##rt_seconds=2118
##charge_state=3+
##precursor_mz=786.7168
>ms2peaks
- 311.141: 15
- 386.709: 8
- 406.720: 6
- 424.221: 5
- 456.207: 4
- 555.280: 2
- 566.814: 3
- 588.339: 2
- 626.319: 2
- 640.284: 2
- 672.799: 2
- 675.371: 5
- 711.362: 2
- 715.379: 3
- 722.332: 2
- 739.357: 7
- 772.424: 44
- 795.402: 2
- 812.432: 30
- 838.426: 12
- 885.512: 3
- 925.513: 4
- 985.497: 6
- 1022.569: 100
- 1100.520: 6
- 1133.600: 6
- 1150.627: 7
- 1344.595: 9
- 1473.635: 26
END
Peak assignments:
588.34	y_6
675.37	y_7
772.42	y_8
885.51	y_9
640.28	b_6
739.36	b_7
838.43	b_8
985.50	b_9
1100.52	b_10
1344.60	b_12
672.80	b_12++
1473.64	b_13
722.33	b_7-NH3
711.36	a_7
555.28	int PSGVDV
Best candidate: AGYPHNVVFDEDEIPSGVDVAK - 90%
Calculated monoisotopic mass: 2357.1176 Da
Precursor error: +4.7 ppm
Intensity explained: 40%
Cleavages seen: 10 of 21
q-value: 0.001
Organism: Arabidopsis thaliana
Precursor neutral mass: 2357.129 Da
Termini: one end was not made by the enzyme
Residues the ladder does not order: A1-N6, E11-D12, G17-K22

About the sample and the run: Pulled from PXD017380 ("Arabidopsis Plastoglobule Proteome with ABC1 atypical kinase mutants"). Biological source: Arabidopsis thaliana. Recorded for this sample: strain: Col-0; time: 2.5 weeks growth; medium: soil, 16 hour photoperiod. Cleaved with trypsin. Data acquired on Q Exactive.